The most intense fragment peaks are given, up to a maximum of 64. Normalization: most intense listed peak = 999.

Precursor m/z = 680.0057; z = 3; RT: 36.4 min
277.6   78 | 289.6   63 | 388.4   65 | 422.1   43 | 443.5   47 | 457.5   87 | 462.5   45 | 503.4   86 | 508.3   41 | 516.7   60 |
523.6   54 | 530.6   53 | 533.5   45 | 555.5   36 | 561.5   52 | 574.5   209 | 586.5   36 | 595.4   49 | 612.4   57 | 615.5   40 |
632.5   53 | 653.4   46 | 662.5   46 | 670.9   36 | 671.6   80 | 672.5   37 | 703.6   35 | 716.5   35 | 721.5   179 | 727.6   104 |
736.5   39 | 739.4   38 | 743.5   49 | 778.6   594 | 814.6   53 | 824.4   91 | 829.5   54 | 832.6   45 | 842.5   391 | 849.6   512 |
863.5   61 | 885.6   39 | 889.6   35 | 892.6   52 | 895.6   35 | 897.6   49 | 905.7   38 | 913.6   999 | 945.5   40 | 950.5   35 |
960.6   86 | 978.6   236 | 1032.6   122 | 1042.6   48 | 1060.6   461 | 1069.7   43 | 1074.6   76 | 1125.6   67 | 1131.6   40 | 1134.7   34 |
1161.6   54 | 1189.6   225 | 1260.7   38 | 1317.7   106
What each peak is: {"388.4": "y4", "503.4": "y5", "574.5": "y6", "721.5": "y7", "778.6": "y8", "849.6": "y9", "978.6": "y10", "1125.6": "y11", "612.4": "b5", "727.6": "b6", "842.5": "b7", "913.6": "b8", "457.5": "b8^2", "1060.6": "b9", "1189.6": "b10", "1260.7": "b11", "1317.7": "b12", "703.6": "y7-18", "832.6": "y9-17", "960.6": "y10-18", "824.4": "b7-18", "895.6": "b8-18", "1042.6": "b9-18", "885.6": "a8", "1032.6": "a9"}
Peptide: AVRVWDDAFEAGFADVAAK
Certainty: secure
Chemical formula: C93H136N24O28
Monoisotopic mass: 2036.9956 Da
Precursor mass error: -0.2 ppm
Bonds covered: 11 of 18

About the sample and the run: Proteolytic enzyme: trypsin. Data acquired on Orbitrap Fusion Lumos. The fragment scans are low resolution (about ±0.5 m/z).